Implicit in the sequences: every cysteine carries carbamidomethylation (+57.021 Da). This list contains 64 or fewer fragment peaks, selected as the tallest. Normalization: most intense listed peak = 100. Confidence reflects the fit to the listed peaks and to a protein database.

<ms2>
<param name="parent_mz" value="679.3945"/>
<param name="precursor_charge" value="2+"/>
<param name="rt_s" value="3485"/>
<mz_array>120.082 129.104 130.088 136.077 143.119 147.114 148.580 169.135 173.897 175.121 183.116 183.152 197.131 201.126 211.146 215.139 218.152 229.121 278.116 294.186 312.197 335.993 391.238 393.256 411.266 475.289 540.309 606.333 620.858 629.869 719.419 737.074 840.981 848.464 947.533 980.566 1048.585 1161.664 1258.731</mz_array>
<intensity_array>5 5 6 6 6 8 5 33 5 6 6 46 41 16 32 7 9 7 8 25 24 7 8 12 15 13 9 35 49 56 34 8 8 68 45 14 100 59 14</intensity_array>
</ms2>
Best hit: VPLTVELMGTVAK
Confidence: 0.99
PTMs: none | Formula: C61H108N14O18S | Calculated mass: 1356.7687 Da | Matched intensity: 89% | Bond coverage: 10 of 12 | Taxon: Homo sapiens | Order not shown by the fragments: G9-V11
Peak identities: 1048.585: y10; 848.464: y8; 1161.664: y11; 629.869: y12++; 620.858: y12-H2O++; 183.152: int(PL-CO); 947.533: y9; 197.131: b2; 606.333: y6; 719.419: y7; 169.135: a2; 211.146: int(PL); 294.186: int(PLT-H2O); 312.197: int(PLT); 201.126: y2-NH3; 411.266: b4; 1258.731: y12; 475.289: y5; 393.256: b4-H2O; 540.309: int(PLTVE); 218.152: y2; 147.114: y1; 229.121: int(VE); 215.139: int(LT); 130.088: y1-NH3; 129.104: y1-H2O

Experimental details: The material is from Homo sapiens. The fragmentation method was HCD.